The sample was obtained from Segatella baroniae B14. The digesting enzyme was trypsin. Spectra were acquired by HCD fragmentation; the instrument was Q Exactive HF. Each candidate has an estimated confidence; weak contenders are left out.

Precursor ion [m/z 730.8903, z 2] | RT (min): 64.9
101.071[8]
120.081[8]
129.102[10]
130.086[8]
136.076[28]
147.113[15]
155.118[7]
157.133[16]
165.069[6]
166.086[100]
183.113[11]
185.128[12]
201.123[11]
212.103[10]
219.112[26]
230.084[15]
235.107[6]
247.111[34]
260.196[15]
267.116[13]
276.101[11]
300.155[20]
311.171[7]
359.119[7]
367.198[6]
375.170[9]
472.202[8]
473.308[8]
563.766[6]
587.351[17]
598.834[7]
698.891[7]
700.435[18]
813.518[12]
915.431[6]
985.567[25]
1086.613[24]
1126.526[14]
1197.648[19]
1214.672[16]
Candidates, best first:
  VM[+15.9949]QTGDILNNVLK (0.99)
Mods: oxidation on M2; Mass error: -3.0 ppm; Explained intensity: 46%; Bonds covered: 9 of 12; Order not shown by the fragments: V1-M2, G5-D6, N10-V11
Marked peaks:
m/z 247.111: b2
m/z 985.567: y9
m/z 1086.613: y10
m/z 1197.648: y11-NH3
m/z 700.435: y6
m/z 587.351: y5
m/z 1214.672: y11
m/z 147.113: y1
m/z 260.196: y2
m/z 813.518: y7
m/z 183.113: b2-CH4SO
m/z 276.101: int M[+15.9949]Q
m/z 129.102: y1-H2O
m/z 375.170: b3
m/z 130.086: y1-NH3
m/z 473.308: y4
m/z 101.071: immonium Q
m/z 698.891: parent-CH4SO^2
m/z 598.834: y11-H2O^2
m/z 311.171: b3-CH4SO